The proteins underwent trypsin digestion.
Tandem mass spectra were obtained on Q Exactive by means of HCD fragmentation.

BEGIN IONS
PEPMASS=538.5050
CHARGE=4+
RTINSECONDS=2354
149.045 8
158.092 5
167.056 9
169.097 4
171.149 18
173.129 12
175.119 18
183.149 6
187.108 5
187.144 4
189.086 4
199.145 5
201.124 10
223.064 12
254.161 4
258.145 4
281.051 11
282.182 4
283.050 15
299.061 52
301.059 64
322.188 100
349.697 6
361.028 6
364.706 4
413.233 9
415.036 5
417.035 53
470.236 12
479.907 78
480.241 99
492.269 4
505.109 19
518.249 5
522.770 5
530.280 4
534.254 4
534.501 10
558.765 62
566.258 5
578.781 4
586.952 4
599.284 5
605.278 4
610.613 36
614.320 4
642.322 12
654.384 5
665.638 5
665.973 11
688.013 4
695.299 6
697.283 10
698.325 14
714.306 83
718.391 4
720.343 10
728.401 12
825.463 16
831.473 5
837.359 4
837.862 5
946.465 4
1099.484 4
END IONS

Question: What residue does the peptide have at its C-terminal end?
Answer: Arginine (R)

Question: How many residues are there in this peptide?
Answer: The peptide is 16 residues long.

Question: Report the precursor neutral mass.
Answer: 2149.991 Da, which is the difference m/z − 1.00728 multiplied by 4.

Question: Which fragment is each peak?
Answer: 175.12 is y1 +R, 322.19 is y2 +F, 566.26 is y4 +ED, 695.30 is y5 +E, 479.91 is y10^3, 518.25 is y11^3 +D, 665.64 is y15^3, 254.16 is b2 +RP, 470.24 is b4 +SE, 599.28 is b5 +E, 714.31 is b6 +D, 610.61 is b14^3, 158.09 is y1-17, 558.77 is y8-18^2, 697.28 is b6-17, 578.78 is b9-17^2, 720.34 is b11-17^2, 534.25 is prec-17^4, 480.24 is y10^3+i, 665.97 is y15^3+i

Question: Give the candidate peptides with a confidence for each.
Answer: RPSEEDFRRPWEEDFR
Confidence in the match: 99%
Next best: -

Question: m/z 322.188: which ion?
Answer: The identity of the m/z 322.188 peak is y2: the last 2 residues (FR), charge 1+.

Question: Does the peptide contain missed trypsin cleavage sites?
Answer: 1, namely after R8.

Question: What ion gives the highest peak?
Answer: m/z 322.188, ion y2, the last 2 residues (FR), charge 1+.

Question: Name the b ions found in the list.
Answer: b2, b4, b5, b6 and b14.